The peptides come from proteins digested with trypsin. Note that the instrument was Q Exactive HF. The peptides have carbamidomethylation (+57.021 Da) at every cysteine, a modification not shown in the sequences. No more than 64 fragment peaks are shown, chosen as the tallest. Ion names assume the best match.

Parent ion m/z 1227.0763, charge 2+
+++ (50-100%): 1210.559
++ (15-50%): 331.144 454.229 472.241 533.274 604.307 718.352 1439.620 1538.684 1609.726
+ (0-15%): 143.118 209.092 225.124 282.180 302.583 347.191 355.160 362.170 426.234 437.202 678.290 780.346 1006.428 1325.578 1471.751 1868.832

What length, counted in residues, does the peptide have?
A total of 22 residues.

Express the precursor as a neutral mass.
2452.138 Da, which is the difference m/z − 1.00728 multiplied by 2.

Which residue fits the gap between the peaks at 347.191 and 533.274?
The gap comes to 186.083. The residue that fits is tryptophan (W), residue mass 186.079.

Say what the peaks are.
347.19 y3 +AEK; 533.27 y4 +W; 604.31 y5 +A; 718.35 y6 +N; 1210.56 y10; 1325.58 y11 +D; 1439.62 y12 +N; 1538.68 y13 +V; 1609.73 y14 +A; 1868.83 y16 +CV; 472.24 b5; 355.16 b4-H2O; 454.23 b5-H2O; 143.12 a2; 331.14 int CVA; 362.17 int PYT; 678.29 int PYTMNA

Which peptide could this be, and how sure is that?
GIDSVICVAVNDPYTMNAWAEK
Confidence: 0.99

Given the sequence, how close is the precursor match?
The error is -0.9 ppm, given a calculated m/z of 1227.0774.

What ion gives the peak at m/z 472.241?
The ion at m/z 472.241 is b5, corresponding to the first 5 residues (GIDSV), charge 1+.